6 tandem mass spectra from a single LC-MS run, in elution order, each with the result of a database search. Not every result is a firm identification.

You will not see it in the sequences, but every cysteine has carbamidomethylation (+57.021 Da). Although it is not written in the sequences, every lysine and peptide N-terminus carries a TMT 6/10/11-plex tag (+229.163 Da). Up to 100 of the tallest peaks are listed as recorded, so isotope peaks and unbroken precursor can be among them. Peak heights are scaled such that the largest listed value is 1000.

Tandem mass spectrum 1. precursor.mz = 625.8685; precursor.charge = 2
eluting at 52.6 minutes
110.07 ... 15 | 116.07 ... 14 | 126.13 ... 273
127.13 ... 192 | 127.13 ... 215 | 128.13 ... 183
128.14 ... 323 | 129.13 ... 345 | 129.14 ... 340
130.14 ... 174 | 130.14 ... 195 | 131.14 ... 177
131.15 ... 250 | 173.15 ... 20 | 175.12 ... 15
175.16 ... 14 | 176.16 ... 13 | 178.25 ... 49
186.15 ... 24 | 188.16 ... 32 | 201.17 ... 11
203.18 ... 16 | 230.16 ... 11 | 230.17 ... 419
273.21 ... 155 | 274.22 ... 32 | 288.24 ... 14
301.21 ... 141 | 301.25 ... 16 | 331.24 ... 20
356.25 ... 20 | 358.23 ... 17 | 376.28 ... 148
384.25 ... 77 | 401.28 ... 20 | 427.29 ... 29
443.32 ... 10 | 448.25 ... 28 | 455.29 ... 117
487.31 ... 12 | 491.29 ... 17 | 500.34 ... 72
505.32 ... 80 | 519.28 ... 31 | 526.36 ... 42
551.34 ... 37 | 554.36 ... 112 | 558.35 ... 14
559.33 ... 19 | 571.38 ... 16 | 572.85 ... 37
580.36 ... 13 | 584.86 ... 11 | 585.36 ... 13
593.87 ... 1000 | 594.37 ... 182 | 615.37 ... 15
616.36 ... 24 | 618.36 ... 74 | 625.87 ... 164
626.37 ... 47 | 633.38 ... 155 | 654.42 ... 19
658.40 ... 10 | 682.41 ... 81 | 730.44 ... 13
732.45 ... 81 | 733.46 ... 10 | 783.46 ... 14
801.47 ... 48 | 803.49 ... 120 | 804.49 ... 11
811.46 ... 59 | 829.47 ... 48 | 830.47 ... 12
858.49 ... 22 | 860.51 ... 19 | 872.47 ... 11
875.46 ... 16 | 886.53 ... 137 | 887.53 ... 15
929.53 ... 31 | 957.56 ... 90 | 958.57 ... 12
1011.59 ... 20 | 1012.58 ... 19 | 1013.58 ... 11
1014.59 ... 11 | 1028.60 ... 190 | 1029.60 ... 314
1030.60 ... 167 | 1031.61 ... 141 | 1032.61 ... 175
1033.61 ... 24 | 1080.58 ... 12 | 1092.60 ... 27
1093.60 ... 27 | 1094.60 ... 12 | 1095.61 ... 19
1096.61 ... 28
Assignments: 593.87 precursor-CH4SO(2+), 230.17 tag ion, 129.13 reporter, 129.14 reporter, 128.14 reporter, 126.13 reporter, 131.15 reporter, 127.13 reporter, 130.14 reporter, 127.13 reporter, 128.13 reporter, 594.37 precursor-CH4SO(2+) M+1, 131.14 reporter, 130.14 reporter, 625.87 precursor(2+), 633.38 y3, 273.21 a1, 376.28 y1, 301.21 b1, 886.53 y6-CH4SO, 803.49 y5, 455.29 b3-CH4SO, 554.36 b4-CH4SO, 682.41 b5-CH4SO, 732.45 y4, 505.32 y2, 384.25 b2-CH4SO, 618.36 b4, 811.46 b6-CH4SO, 626.37 precursor(2+) M+1, 519.28 b3, 448.25 b2, 616.36 y3-NH3, 491.29 a3, 875.46 b6, 615.37 y3-H2O, 887.53 y6-CH4SO M+1, 487.31 y2-H2O, 804.49 y5 M+1, 733.46 y4 M+1
Call: AM[Oxidation]AVQEK (confidence 99%)
Precursor error: +9.5 ppm
Protein's organism: Desulfitobacterium hafniense
Order not fixed by the main ion series: none

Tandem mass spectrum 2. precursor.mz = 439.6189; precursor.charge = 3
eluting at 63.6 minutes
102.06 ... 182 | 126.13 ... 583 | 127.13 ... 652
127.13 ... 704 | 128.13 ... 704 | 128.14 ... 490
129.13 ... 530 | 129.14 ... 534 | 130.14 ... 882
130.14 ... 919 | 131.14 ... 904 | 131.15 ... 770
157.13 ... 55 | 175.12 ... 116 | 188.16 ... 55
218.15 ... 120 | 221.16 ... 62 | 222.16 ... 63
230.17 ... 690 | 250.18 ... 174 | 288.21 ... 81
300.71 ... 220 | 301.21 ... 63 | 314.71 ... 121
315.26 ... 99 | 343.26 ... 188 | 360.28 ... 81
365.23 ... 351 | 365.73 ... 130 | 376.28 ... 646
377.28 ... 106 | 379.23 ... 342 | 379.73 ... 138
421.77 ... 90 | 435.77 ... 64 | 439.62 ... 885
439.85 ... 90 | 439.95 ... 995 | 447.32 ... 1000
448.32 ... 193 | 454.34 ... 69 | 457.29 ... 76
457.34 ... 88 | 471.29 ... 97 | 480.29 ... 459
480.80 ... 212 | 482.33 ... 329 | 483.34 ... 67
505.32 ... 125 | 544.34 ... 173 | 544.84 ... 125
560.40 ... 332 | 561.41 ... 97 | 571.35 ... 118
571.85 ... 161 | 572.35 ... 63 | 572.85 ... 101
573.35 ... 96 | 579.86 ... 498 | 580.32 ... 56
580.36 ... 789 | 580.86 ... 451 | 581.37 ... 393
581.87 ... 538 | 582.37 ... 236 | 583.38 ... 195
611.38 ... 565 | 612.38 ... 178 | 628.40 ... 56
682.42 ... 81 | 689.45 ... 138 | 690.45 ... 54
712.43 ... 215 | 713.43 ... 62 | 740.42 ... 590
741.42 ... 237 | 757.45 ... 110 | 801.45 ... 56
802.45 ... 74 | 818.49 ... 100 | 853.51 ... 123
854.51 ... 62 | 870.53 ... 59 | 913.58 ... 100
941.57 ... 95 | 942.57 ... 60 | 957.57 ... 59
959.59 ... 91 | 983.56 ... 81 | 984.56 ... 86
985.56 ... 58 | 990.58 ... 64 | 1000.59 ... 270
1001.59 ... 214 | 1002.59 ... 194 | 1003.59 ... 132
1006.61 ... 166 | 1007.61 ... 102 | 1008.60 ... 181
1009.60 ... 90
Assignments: 447.32 y2, 439.95 precursor(3+) M+1, 130.14 reporter, 131.14 reporter, 439.62 precursor(3+), 130.14 reporter, 131.15 reporter, 127.13 reporter, 128.13 reporter, 230.17 tag ion, 127.13 reporter, 376.28 y1, 740.42 b4-NH3, 126.13 reporter, 611.38 b3-NH3, 129.14 reporter, 129.13 reporter, 128.14 reporter, 379.23 b4(2+), 560.40 y3, 482.33 b2-NH3, 741.42 b4-NH3 M+1, 448.32 y2 M+1, 343.26 b1, 102.06 Imm-E, 612.38 b3-NH3 M+1, 250.18 b2(2+), 379.73 b4(2+) M+1, 689.45 y4, 853.51 b5-NH3, 314.71 b3(2+), 757.45 b4, 377.28 y1 M+1, 913.58 a6, 818.49 y5, 315.26 a1, 561.41 y3 M+1, 471.29 b6(2+), 941.57 b6, 483.34 b2-NH3 M+1, 435.77 b5(2+), 854.51 b5-NH3 M+1, 942.57 b6 M+1, 957.57 y6-NH3, 870.53 b5, 628.40 b3, 690.45 y4 M+1
Call: IREELAK (confidence 50%); alternatively LREELAK (confidence 50%)

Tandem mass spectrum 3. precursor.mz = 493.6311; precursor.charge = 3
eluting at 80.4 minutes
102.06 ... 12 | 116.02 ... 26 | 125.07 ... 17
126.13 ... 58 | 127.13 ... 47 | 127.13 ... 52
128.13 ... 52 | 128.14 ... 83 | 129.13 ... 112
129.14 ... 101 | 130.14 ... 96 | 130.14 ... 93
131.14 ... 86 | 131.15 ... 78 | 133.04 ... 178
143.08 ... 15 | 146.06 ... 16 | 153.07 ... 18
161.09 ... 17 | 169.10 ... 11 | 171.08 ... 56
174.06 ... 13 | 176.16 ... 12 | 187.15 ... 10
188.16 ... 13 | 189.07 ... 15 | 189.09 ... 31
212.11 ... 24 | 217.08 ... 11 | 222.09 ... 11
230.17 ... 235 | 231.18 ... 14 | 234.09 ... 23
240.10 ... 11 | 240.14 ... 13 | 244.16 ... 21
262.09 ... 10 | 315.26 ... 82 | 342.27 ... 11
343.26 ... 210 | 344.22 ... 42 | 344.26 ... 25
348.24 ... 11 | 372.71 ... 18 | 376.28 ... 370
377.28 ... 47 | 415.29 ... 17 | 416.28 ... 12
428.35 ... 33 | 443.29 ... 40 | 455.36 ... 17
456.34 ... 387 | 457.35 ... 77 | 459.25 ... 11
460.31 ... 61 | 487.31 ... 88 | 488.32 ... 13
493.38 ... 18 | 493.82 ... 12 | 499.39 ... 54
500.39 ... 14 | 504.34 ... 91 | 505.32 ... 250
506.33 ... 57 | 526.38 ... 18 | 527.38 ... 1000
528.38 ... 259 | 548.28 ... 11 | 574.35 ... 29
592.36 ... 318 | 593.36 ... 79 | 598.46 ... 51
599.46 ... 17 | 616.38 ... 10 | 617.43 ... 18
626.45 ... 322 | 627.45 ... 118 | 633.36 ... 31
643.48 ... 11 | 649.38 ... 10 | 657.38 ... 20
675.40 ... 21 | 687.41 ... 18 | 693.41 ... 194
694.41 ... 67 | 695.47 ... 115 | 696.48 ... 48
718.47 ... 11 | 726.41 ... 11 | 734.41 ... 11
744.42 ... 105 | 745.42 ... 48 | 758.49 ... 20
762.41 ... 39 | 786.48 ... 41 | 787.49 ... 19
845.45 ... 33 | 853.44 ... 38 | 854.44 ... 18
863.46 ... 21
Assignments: 527.38 b3, 456.34 b2, 376.28 y1, 626.45 b4, 592.36 y3, 528.38 b3 M+1, 505.32 y2, 230.17 tag ion, 343.26 b1, 693.41 y4, 133.04 Imm-C(cam), 627.45 b4 M+1, 129.13 reporter, 129.14 reporter, 130.14 reporter, 130.14 reporter, 487.31 y2-H2O, 131.14 reporter, 128.14 reporter, 315.26 a1, 593.36 y3 M+1, 131.15 reporter, 457.35 b2 M+1, 694.41 y4 M+1, 126.13 reporter, 506.33 y2 M+1, 171.08 internal TS-H2O, 499.39 a3, 127.13 reporter, 128.13 reporter, 598.46 a4, 127.13 reporter, 377.28 y1 M+1, 786.48 b5, 853.44 y5, 428.35 a2, 189.09 internal TS, 574.35 y3-H2O, 344.26 b1 M+1, 234.09 internal CT-CO, 244.16 y2-H2O(2+), 675.40 y4-H2O, 758.49 a5, 787.49 b5 M+1, 854.44 y5 M+1, 599.46 a4 M+1, 161.09 internal TS-CO, 231.18 tag ion M+1, 500.39 a3 M+1, 488.32 y2-H2O M+1, 102.06 Imm-E, 217.08 internal SE, 262.09 internal CT
Call: IIAVCTSEK (confidence 99%)
Precursor error: +9.1 ppm
Protein's organism: Desulfitobacterium hafniense
Order not fixed by the main ion series: none

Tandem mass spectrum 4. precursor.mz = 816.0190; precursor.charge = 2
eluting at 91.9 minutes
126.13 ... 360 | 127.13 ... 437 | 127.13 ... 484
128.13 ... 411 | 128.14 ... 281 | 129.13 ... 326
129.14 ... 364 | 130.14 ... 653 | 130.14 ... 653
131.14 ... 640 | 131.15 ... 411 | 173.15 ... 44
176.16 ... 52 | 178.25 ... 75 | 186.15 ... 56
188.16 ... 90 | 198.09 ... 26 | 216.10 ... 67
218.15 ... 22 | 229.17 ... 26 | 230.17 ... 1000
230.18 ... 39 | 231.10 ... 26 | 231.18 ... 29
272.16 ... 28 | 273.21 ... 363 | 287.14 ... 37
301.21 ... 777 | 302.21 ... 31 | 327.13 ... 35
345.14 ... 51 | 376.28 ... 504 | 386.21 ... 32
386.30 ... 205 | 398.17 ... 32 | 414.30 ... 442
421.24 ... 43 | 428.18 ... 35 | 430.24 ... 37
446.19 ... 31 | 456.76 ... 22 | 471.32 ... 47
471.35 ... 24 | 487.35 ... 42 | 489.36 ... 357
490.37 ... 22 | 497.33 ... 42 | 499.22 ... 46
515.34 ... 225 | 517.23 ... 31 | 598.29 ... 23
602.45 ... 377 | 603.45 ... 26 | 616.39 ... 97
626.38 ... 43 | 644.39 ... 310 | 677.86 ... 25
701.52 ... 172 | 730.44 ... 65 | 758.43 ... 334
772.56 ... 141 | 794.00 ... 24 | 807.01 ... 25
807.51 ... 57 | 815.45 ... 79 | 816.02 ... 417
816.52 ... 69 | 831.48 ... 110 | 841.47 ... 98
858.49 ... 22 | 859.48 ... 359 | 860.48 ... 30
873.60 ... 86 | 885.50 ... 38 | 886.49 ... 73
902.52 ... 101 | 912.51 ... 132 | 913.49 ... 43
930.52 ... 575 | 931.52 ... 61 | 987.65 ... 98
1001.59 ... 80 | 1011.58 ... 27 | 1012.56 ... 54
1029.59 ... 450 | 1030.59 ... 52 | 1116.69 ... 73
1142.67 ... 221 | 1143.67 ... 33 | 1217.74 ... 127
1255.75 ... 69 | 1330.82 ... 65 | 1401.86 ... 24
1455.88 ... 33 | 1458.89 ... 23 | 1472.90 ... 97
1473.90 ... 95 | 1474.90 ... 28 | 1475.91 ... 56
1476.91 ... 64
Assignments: 230.17 tag ion, 301.21 b1, 130.14 reporter, 130.14 reporter, 131.14 reporter, 930.52 b7, 376.28 y1, 127.13 reporter, 1029.59 b8, 414.30 b2, 127.13 reporter, 816.02 precursor(2+), 128.13 reporter, 131.15 reporter, 602.45 y3, 129.14 reporter, 273.21 a1, 126.13 reporter, 859.48 b6, 489.36 y2, 758.43 b5, 129.13 reporter, 644.39 b4, 128.14 reporter, 515.34 b3, 1142.67 b9, 386.30 a2, 701.52 y4, 772.56 y5, 912.51 b7-H2O, 1217.74 y9, 831.48 a6, 902.52 a7, 987.65 y7, 841.47 b6-H2O, 616.39 a4, 873.60 y6, 1001.59 a8, 1116.69 y8, 1255.75 b10, 816.52 precursor(2+) M+1, 216.10 internal NT, 730.44 a5, 1330.82 y10, 931.52 b7 M+1, 807.51 precursor-NH3(2+), 1012.56 b8-NH3, 1030.59 b8 M+1, 345.14 internal TEN, 913.49 b7-NH3, 626.38 b4-H2O, 487.35 a3, 497.33 b3-H2O, 287.14 internal NTA, 327.13 internal TEN-H2O, 1143.67 b9 M+1, 386.21 internal NTAV, 302.21 b1 M+1, 446.19 internal TENT, 860.48 b6 M+1, 231.18 tag ion M+1, 272.16 internal TAV, 1011.58 b8-H2O, 198.09 internal NT-H2O, 603.45 y3 M+1, 231.10 internal TE, 807.01 precursor-H2O(2+), 471.35 y2-H2O, 490.37 y2 M+1
Call: AITENTAVLLK (confidence 99%)
Precursor error: +10.0 ppm
Protein's organism: Desulfitobacterium hafniense
Order not fixed by the main ion series: none

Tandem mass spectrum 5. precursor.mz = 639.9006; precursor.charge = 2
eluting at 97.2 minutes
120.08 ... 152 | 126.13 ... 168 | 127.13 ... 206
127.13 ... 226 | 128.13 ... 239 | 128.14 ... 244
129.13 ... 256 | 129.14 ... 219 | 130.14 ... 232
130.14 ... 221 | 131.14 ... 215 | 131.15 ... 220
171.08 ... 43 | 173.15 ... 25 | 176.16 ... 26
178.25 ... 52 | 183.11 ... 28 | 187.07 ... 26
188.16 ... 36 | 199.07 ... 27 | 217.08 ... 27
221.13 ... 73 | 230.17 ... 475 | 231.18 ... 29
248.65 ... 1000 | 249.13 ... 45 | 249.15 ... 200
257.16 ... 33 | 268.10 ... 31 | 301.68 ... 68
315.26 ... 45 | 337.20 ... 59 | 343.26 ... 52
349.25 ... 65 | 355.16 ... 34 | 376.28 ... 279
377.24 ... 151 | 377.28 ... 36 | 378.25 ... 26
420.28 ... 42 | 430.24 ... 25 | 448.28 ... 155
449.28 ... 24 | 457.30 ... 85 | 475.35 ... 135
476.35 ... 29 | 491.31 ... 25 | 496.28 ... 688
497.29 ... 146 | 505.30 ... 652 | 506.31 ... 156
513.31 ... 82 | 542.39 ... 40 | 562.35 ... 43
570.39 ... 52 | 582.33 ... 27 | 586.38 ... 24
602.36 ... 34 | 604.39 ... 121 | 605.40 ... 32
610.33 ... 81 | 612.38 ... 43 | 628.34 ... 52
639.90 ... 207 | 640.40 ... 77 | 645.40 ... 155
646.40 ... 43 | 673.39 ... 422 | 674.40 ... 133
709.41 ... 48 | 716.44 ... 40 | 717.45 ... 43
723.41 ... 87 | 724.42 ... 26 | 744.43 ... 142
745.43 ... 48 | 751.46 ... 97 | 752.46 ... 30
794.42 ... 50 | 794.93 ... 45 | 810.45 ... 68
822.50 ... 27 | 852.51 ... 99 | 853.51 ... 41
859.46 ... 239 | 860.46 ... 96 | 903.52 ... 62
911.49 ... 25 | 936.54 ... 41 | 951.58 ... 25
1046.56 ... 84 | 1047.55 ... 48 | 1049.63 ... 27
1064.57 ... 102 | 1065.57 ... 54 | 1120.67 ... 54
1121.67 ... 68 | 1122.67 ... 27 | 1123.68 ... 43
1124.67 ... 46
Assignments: 230.17 tag ion, 376.28 y1, 129.13 reporter, 128.14 reporter, 128.13 reporter, 130.14 reporter, 127.13 reporter, 130.14 reporter, 131.15 reporter, 129.14 reporter, 131.14 reporter, 639.90 precursor(2+), 127.13 reporter, 126.13 reporter, 120.08 Imm-F, 457.30 b2, 640.40 precursor(2+) M+1, 903.52 b6, 570.39 b3, 343.26 b1, 709.41 y4, 315.26 a1, 562.35 y3, 717.45 b4, 936.54 y6, 542.39 a3, 377.28 y1 M+1, 231.18 tag ion M+1, 822.50 y5, 491.31 y2
Call: LNLFADK (confidence 90%)
Precursor error: +9.2 ppm
Protein's organism: Desulfitobacterium hafniense
Order not fixed by the main ion series: none

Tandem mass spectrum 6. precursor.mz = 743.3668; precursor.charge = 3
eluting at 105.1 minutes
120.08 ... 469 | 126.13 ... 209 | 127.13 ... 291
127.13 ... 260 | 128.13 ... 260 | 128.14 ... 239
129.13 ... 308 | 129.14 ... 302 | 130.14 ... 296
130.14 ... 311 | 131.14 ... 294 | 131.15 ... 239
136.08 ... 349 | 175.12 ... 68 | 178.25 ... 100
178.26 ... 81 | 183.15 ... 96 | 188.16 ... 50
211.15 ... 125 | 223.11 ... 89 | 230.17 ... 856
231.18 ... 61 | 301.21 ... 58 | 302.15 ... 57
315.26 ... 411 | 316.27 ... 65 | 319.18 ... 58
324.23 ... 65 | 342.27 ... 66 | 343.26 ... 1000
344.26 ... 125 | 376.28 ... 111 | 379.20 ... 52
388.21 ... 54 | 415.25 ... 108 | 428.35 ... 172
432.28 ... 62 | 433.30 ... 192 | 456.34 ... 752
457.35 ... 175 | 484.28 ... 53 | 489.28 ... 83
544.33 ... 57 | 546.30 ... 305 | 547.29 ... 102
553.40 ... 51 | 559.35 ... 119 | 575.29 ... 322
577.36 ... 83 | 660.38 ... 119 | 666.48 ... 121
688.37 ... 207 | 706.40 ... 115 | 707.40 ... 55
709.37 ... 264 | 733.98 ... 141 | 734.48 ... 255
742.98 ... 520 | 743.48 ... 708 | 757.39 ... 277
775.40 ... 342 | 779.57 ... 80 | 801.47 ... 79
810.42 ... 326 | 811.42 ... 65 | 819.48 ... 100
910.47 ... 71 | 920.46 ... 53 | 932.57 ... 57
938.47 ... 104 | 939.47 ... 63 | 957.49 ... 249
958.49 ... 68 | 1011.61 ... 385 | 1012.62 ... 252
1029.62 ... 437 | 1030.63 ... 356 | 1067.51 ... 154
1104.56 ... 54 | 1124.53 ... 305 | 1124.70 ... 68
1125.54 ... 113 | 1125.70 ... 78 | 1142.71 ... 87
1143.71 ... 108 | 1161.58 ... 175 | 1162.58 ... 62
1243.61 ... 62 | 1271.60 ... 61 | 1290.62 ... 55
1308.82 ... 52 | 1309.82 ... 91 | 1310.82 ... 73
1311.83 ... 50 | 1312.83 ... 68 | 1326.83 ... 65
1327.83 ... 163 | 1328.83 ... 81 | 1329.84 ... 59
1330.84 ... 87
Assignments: 230.17 tag ion, 120.08 Imm-F, 136.08 Imm-Y, 775.40 b5, 810.42 y8, 575.29 b3, 130.14 reporter, 129.13 reporter, 546.30 y6, 1124.53 b8, 129.14 reporter, 130.14 reporter, 131.14 reporter, 127.13 reporter, 757.39 b5-H2O, 709.37 y7, 127.13 reporter, 128.13 reporter, 957.49 y9, 128.14 reporter, 131.15 reporter, 126.13 reporter, 688.37 b4, 1161.58 y11, 1067.51 b7, 660.38 a4, 1125.54 b8 M+1, 415.25 b2, 938.47 b6, 547.29 a3, 489.28 y5, 910.47 a6, 958.49 y9 M+1, 175.12 y1, 811.42 y8 M+1, 939.47 b6 M+1, 1162.58 y11 M+1, 1243.61 a9, 1271.60 b9, 231.18 tag ion M+1, 319.18 y3, 301.21 b1, 302.15 y3-NH3, 1290.62 y12, 1104.56 y10, 920.46 b6-H2O
Call: ANCISYEGFFTYGGLSGR (confidence 99%)
Precursor error: +9.6 ppm
Protein's organism: Desulfitobacterium hafniense
Order not fixed by the main ion series: G14-L15, S16-G17

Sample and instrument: Sample source (organism): Desulfitobacterium hafniense DCB-2. Experimental condition: strain: DCB-2; material: cells; extract: OFF-Gel peptide fraction; fraction: 07. The protease here was trypsin. The spectra come from Orbitrap Fusion Lumos, and fragmentation was by HCD.